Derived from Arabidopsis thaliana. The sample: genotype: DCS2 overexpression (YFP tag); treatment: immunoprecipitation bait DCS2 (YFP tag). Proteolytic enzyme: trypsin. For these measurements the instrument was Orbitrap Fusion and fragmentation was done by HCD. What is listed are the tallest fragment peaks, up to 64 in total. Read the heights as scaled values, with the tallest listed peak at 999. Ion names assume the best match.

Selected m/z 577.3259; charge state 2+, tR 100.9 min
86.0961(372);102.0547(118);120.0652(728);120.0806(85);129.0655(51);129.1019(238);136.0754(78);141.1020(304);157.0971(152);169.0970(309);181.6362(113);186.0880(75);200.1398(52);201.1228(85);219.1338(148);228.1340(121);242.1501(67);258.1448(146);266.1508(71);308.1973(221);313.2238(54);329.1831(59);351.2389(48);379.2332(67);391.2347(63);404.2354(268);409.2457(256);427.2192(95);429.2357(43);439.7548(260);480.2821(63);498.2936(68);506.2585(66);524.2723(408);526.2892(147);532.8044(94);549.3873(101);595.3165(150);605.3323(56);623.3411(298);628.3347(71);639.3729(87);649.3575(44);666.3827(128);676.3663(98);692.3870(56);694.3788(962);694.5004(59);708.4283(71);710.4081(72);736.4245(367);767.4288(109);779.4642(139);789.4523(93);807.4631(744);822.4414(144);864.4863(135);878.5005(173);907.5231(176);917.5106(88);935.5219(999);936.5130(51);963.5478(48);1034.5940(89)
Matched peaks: 86.10 -> imm L/I, 102.05 -> y1-H2O, 120.07 -> y1, 129.07 -> int. AG, 129.10 -> int. GV-CO, 141.10 -> a2, 157.10 -> int. GV, 169.10 -> b2, 201.12 -> y2-H2O, 219.13 -> y2, 228.13 -> int. AGV, 242.15 -> int. IAG, 258.14 -> y3-H2O, 266.15 -> b3, 308.20 -> int. PPL, 329.18 -> y4-H2O, 351.24 -> a4, 379.23 -> b4, 409.25 -> int. PPLT, 427.22 -> int. PLTD, 429.24 -> int. LTDV, 480.28 -> b5, 524.27 -> int. PPLTD, 526.29 -> int. PLTDV, 595.32 -> b6, 623.34 -> int. PPLTDV, 639.37 -> int. PLTDVI, 666.38 -> a7, 676.37 -> b7-H2O, 694.38 -> b7, 779.46 -> a8, 789.45 -> b8-H2O, 807.46 -> b8, 878.50 -> b9, 907.52 -> a10, 917.51 -> b10-H2O, 935.52 -> b10, 1034.59 -> b11
First choice: APPLTDVIAGVT - 98%
Molecular formula: C52H88N12O17; Mass error: -1.6 ppm; Bond coverage: 10 of 11